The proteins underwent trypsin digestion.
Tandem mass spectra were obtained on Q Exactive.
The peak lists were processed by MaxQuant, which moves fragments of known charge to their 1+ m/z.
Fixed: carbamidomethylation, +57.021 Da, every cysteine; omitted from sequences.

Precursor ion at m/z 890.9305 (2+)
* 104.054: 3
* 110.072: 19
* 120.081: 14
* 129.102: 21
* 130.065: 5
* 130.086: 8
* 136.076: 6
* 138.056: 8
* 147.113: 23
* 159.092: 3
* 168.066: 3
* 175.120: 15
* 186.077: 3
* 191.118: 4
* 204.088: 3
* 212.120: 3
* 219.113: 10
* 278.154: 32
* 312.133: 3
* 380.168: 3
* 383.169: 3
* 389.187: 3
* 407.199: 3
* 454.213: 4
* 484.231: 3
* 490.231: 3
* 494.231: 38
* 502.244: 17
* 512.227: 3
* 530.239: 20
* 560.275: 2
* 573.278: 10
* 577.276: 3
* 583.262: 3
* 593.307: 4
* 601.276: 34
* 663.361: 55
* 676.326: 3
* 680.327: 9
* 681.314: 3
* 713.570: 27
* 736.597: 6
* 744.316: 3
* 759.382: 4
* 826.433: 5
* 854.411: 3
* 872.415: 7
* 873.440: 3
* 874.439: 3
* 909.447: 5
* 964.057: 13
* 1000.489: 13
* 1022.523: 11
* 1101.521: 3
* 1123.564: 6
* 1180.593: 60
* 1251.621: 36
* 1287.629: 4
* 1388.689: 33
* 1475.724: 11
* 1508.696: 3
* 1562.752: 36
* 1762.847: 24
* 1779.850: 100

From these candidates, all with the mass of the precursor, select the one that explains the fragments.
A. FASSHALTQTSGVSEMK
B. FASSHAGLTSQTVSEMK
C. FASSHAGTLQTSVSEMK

Chosen: C (FASSHAGTLQTSVSEMK). Matched ions (b and y): 14 for A, 17 for B and 22 for C.

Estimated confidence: 0.99
Assignments:
104.054: immonium M
110.072: immonium H
120.081: immonium F
129.102: y1-H2O
130.086: y1-NH3
147.113: y1
191.118: a2
219.113: b2
278.154: y2
312.133: SSH internal
380.168: b8^2
383.169: ASSH internal
389.187: y3-H2O
407.199: y3
494.231: y4
502.244: a5
512.227: b5-H2O
530.239: b5
573.278: a6
583.262: b6-H2O
593.307: y5
601.276: b6
680.327: y6
854.411: b9-H2O
872.415: b9
909.447: y8
1000.489: b10
1022.523: y9
1101.521: b11
1123.564: y10
1180.593: y11
1251.621: y12
1287.629: b13
1388.689: y13
1475.724: y14
1562.752: y15